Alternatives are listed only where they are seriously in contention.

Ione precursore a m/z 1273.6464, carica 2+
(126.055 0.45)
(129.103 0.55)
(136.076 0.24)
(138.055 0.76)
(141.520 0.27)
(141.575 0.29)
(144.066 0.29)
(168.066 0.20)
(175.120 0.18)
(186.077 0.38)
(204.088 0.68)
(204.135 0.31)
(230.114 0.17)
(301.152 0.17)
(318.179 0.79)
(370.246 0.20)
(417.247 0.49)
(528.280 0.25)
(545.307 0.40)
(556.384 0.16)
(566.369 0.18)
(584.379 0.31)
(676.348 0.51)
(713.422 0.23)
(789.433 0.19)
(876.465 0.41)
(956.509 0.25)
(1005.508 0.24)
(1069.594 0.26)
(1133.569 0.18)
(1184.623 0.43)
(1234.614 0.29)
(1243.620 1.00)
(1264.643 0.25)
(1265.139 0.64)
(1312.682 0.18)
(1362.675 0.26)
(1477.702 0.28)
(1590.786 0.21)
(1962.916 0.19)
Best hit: KIQTIENELDQTQESLMQVNGK (0.99)
Elemental formula: C106H180N30O40S
Calculated monoisotopic mass: 2545.2694 Da
Matched intensity: 65%
Bonds covered: 16 of 21
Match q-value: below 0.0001
Precursor neutral mass: 2545.278 Da
Residues whose order the peaks leave open: K1-Q3, T4-I5, N7-E8, G21-K22
Peak annotations:
(126.055 0.45) unassigned
(129.103 0.55) y1-H2O+
(136.076 0.24) unassigned
(138.055 0.76) unassigned
(141.520 0.27) unassigned
(141.575 0.29) unassigned
(144.066 0.29) unassigned
(168.066 0.20) unassigned
(175.120 0.18) unassigned
(186.077 0.38) unassigned
(204.088 0.68) unassigned
(204.135 0.31) y2+
(230.114 0.17) internal QT
(301.152 0.17) y3-NH3+
(318.179 0.79) y3+
(370.246 0.20) b3+
(417.247 0.49) y4+
(528.280 0.25) y5-NH3+
(545.307 0.40) y5+
(556.384 0.16) a5+
(566.369 0.18) b5-H2O+
(584.379 0.31) b5+
(676.348 0.51) y6+
(713.422 0.23) b6+
(789.433 0.19) y7+
(876.465 0.41) y8+
(956.509 0.25) b8+
(1005.508 0.24) y9+
(1069.594 0.26) b9+
(1133.569 0.18) y10+
(1184.623 0.43) b10+
(1234.614 0.29) y11+
(1243.620 1.00) unassigned
(1264.643 0.25) parent-H2O++
(1265.139 0.64) parent-NH3++
(1312.682 0.18) b11+
(1362.675 0.26) y12+
(1477.702 0.28) y13+
(1590.786 0.21) y14+
(1962.916 0.19) y17+

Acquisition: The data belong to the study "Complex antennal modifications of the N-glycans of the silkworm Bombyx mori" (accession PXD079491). The origin of the sample is Bombyx mori. Sample details: extract: HILIC glycopeptide enrichment, trypsin in-solution digest. Protease for the digest: trypsin. MS/MS on Q Exactive HF, fragmentation by HCD.